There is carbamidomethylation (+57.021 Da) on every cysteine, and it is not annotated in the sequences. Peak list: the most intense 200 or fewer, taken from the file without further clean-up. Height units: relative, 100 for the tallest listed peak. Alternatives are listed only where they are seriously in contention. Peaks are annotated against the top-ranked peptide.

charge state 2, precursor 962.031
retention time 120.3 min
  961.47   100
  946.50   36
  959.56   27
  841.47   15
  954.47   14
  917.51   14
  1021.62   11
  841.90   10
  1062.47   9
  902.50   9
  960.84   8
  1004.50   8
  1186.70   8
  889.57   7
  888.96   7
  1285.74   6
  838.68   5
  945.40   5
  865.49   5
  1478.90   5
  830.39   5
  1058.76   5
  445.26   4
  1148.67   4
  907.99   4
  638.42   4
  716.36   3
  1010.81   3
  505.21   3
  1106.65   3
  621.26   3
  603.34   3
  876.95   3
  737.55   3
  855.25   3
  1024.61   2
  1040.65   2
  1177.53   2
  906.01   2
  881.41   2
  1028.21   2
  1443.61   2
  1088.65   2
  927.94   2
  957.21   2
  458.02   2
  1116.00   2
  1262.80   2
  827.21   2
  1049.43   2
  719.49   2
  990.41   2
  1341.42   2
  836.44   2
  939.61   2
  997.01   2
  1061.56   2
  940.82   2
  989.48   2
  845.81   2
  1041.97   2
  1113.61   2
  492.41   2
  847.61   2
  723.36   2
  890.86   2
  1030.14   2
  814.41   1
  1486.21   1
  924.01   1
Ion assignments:
445.26,y4
902.50,y8
959.56,y9 +G
1058.76,y10 +V
1186.70,y11 +Q
1285.74,y12 +V
841.47,y16(2+)
638.42,b6
737.55,b7 +V
865.49,b8 +Q
1021.62,b10 +VG
1478.90,b14
1040.65,y10-H2O
719.49,b7-H2O
847.61,b8-H2O
ID: QIPVTVVQVGPCTVAQVK
ID confidence: good
Modifications: only the fixed ones; Calculated monoisotopic mass: 1922.0659 Da; Backbone bonds with an ion: 7 of 17; Protein's organism: Desulfococcus multivorans; Precursor neutral mass: 1922.047 Da; Residues the ladder does not order: Q1-I2, P3-V6, P11-V14, A15-K18

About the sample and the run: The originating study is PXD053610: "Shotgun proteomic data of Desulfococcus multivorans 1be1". Organism of origin: Desulfococcus multivorans DSM 2059. Experimental condition: strain: 1be1 (DSM 2059); material: cells; extract: whole-cell lysate, tryptic digest (soluble proteins, shotgun). Proteolytic enzyme: trypsin. Measurements were performed with Bruker Daltonics amaZon series as the instrument. Fragment masses are of low resolution, good to about 0.5 m/z.